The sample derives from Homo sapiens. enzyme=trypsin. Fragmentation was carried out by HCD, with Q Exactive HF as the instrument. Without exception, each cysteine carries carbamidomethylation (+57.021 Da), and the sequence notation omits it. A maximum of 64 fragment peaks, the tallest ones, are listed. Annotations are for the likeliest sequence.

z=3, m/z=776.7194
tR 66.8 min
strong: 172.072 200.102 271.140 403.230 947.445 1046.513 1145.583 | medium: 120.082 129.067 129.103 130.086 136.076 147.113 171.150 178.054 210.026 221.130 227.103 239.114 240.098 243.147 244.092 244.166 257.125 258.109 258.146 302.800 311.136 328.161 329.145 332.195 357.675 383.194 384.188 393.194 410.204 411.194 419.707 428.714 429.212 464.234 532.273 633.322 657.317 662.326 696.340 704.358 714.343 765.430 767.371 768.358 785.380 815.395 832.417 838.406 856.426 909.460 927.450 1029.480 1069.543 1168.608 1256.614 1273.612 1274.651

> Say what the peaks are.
{"129.067": "internal-AG", "129.103": "y1-H2O", "130.086": "y1-NH3", "147.113": "y1", "200.102": "internal-AQ", "240.098": "b2-H2O", "244.092": "internal-DQ", "257.125": "internal-QQ", "258.109": "b2", "258.146": "y2-NH3", "271.140": "internal-AAQ", "311.136": "b3-H2O", "328.161": "internal-AQQ", "329.145": "b3", "332.195": "y3", "403.230": "y4", "410.204": "b4-H2O", "532.273": "y5", "633.322": "y6", "657.317": "b7", "704.358": "y7", "714.343": "b8", "767.371": "b9-H2O", "768.358": "b9-NH3", "785.380": "b9", "815.395": "y8-NH3", "832.417": "y8", "838.406": "b10-H2O", "927.450": "b11", "947.445": "y9", "1029.480": "y10-NH3", "1046.513": "y10", "1145.583": "y11", "1256.614": "y12-NH3"}

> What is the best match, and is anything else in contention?
QEAVSAAGAAAQQVVDQATEAGQK
Match probability: 99%